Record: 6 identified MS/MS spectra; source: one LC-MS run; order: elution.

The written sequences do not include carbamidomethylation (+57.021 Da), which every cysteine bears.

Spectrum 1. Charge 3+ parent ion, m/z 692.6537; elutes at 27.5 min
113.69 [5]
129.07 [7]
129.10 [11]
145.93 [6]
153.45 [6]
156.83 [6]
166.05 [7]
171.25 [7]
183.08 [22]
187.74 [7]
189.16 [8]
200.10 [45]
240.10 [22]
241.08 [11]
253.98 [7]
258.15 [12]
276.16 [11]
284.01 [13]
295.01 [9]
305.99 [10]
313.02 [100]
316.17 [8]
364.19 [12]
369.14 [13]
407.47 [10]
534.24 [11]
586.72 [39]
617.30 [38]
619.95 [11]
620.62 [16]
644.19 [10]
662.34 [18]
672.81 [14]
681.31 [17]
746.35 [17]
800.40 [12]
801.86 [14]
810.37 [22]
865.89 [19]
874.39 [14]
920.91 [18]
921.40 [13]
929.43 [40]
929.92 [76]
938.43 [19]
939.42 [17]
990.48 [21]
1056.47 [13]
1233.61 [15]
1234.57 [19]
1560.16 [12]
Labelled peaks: 276.16 is y2; 534.24 is y4; 662.34 is y5; 990.48 is y8; 1233.61 is y11; 617.30 is y11++; 810.37 is y14++; 874.39 is y15++; 938.43 is y16++; 200.10 is b2; 129.10 is y1-H2O; 258.15 is y2-H2O; 672.81 is y12-NH3++; 801.86 is y14-NH3++; 865.89 is y15-NH3++; 929.43 is y16-H2O++; 929.92 is y16-NH3++; 183.08 is b2-NH3
Potential peptides:
1. AQQQEEQGSVNDVKEEEK as its M+1 isotope - probable
Monoisotopic mass: 2073.9451 Da
Protein's organism: Homo sapiens
Precursor neutral mass: 2074.939 Da (M+1 peak)
Order taken from the database: A1-Q2, E5-Q7, G8-V10, N11-V13, E17-K18

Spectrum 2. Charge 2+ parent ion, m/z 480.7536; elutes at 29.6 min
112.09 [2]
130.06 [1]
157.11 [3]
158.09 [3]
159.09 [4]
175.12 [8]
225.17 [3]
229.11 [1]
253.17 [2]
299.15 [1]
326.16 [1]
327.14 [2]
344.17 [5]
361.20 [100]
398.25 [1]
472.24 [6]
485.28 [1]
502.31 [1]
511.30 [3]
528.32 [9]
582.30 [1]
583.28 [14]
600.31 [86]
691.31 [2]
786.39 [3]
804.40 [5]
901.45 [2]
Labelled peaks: 175.12 is y1; 361.20 is y2; 691.31 is y5; 804.40 is y6; 398.25 is b3; 485.28 is b4; 600.31 is b5; 786.39 is b6; 157.11 is y1-H2O; 158.09 is y1-NH3; 344.17 is y2-NH3; 253.17 is b2-NH3; 582.30 is b5-H2O; 583.28 is b5-NH3; 472.24 is precursor-NH3++; 112.09 is R-NH3 immonium; 159.09 is W immonium
Potential peptides:
1. RLQSDWR - secure
Monoisotopic mass: 959.4937 Da
Protein's organism: Homo sapiens
Precursor neutral mass: 959.493 Da
Order taken from the database: none

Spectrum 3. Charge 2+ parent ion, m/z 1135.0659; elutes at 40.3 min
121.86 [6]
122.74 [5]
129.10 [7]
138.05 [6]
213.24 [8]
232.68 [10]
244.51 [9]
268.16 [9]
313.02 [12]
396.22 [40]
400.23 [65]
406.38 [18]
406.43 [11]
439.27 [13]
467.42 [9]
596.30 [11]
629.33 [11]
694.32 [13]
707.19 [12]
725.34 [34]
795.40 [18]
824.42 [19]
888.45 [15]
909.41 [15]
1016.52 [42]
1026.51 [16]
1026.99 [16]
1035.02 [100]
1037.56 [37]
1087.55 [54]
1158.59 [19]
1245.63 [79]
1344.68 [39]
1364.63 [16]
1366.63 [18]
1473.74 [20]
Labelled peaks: 400.23 is y4; 629.33 is y7; 888.45 is y10; 1016.52 is y11; 1087.55 is y12; 1158.59 is y13; 1245.63 is y14; 1344.68 is y15; 1473.74 is y16; 1035.02 is y22++; 795.40 is b9; 1026.51 is y22-NH3++; 268.16 is internal-PGI; 396.22 is internal-PGIQ; 596.30 is internal-PGIQEA
Potential peptides:
1. AGAPGIQEAEVSAAQGTTGTAPGAR as its M+1 isotope - probable
Monoisotopic mass: 2267.1142 Da
Protein's organism: Homo sapiens
Precursor neutral mass: 2268.117 Da (M+1 peak)
Order taken from the database: A1-A3, P4-A9, G16-T18, G19-A21, P22-R25

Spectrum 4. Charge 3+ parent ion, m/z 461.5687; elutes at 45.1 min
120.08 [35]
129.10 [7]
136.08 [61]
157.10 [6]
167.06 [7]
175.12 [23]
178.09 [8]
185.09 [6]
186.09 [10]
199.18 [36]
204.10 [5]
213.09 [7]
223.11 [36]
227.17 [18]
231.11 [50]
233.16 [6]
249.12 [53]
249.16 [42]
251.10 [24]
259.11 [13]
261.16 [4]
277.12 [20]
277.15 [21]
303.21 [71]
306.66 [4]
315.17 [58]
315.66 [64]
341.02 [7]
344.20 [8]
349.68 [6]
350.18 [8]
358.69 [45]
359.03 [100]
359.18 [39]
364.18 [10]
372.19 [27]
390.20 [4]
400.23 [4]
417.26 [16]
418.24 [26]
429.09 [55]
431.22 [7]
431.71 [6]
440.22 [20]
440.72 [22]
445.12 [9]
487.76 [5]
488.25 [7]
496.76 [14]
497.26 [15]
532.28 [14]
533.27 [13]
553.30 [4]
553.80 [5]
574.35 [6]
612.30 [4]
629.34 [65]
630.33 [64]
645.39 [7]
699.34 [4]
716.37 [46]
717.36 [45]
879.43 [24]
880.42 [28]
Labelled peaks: 175.12 is y1; 303.21 is y2; 418.24 is y3; 533.27 is y4; 630.33 is y5; 315.66 is y5++; 717.36 is y6; 359.18 is y6++; 880.42 is y7; 440.72 is y7++; 497.26 is y8++; 553.80 is y9++; 277.12 is b2; 390.20 is b3; 400.23 is y3-H2O; 612.30 is y5-H2O; 306.66 is y5-H2O++; 699.34 is y6-H2O; 350.18 is y6-H2O++; 431.71 is y7-H2O++; 488.25 is y8-H2O++; 259.11 is b2-H2O; 372.19 is b3-H2O; 249.12 is a2; 157.10 is internal-SP-CO; 185.09 is internal-SP; 199.18 is internal-LL-CO; 213.09 is internal-PD; 223.11 is internal-YS-CO; 227.17 is internal-LL; 233.16 is internal-FL-CO; 249.16 is internal-LY-CO; 251.10 is internal-YS; 261.16 is internal-FL; 277.15 is internal-LY; 120.08 is F immonium; 136.08 is Y immonium
Potential peptides:
1. EFLLYSPDN(deam)KR - secure
Monoisotopic mass: 1381.6878 Da
Protein's organism: Homo sapiens
Precursor neutral mass: 1381.684 Da
Order taken from the database: E1-F2

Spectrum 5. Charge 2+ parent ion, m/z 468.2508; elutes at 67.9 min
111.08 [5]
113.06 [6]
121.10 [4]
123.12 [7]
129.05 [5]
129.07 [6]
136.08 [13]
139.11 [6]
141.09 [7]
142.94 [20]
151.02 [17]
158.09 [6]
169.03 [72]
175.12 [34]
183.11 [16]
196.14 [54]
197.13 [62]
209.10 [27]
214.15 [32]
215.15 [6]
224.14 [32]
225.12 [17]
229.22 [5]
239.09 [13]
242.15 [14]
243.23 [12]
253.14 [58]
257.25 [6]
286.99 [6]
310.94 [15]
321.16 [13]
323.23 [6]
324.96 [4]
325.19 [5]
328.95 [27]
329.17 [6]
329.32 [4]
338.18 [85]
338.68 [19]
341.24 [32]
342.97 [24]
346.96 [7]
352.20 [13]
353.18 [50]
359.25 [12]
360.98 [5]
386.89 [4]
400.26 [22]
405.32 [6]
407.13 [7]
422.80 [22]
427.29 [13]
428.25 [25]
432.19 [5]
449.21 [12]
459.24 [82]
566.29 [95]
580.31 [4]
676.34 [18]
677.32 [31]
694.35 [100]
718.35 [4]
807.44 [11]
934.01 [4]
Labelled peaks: 175.12 is y1; 338.18 is y2; 566.29 is y4; 694.35 is y5; 807.44 is y6; 242.15 is b2; 158.09 is y1-NH3; 321.16 is y2-NH3; 449.21 is y3-H2O; 676.34 is y5-H2O; 677.32 is y5-NH3; 338.68 is y5-H2O++; 224.14 is b2-H2O; 225.12 is b2-NH3; 352.20 is b3-H2O; 353.18 is b3-NH3; 580.31 is b5-H2O; 214.15 is a2; 459.24 is precursor-H2O++; 136.08 is Y immonium
Potential peptides:
1. QLQVEYR - secure
Monoisotopic mass: 934.4872 Da
Protein's organism: Homo sapiens
Precursor neutral mass: 934.487 Da
Order taken from the database: V4-E5

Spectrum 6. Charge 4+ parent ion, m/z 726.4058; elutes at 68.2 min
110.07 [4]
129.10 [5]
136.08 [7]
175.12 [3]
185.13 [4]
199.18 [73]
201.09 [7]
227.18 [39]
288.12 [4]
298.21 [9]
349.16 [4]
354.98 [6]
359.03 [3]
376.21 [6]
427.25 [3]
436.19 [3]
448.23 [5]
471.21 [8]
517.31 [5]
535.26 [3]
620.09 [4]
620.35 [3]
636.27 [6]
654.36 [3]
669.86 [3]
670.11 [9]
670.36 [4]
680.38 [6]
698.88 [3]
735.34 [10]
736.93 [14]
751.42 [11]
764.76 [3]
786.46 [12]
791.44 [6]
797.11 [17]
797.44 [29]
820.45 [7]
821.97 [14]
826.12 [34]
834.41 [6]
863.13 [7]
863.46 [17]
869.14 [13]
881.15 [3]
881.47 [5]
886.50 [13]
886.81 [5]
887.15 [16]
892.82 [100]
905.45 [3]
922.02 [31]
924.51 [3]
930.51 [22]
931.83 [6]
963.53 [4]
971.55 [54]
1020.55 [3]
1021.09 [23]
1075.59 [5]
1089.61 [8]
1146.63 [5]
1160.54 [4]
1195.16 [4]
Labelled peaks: 175.12 is y1; 517.31 is y4; 654.36 is y5; 751.42 is y6; 376.21 is y6++; 1075.59 is y9; 680.38 is y11++; 736.93 is y12++; 786.46 is y13++; 821.97 is y14++; 886.50 is y15++; 922.02 is y16++; 971.55 is y17++; 1021.09 is y18++; 1089.61 is y19++; 1146.63 is y20++; 764.76 is y20+++; 1195.16 is y21++; 797.11 is y21+++; 826.12 is y22+++; 869.14 is y23+++; 892.82 is y24+++; 669.86 is y24++++; 930.51 is y25+++; 227.18 is b2; 298.21 is b3; 427.25 is b4; 199.18 is a2; 185.13 is internal-LA; 201.09 is internal-AE; 288.12 is internal-AES; 349.16 is internal-PNH; 436.19 is internal-SPNH; 448.23 is internal-PNHV; 110.07 is H immonium; 670.11 is y24++++ isotope; 670.36 is y24++++ 2nd isotope; 797.44 is y21+++ isotope
Potential peptides:
1. LLAESPNHVVAEAVIQRPNIPHLQTR - secure
Monoisotopic mass: 2901.5937 Da
Protein's organism: Homo sapiens
Precursor neutral mass: 2901.594 Da
Order taken from the database: Q16-R17, P18-I20, L23-T25

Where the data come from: Source species: Homo sapiens. Enzyme: trypsin. How were the ions fragmented? By HCD.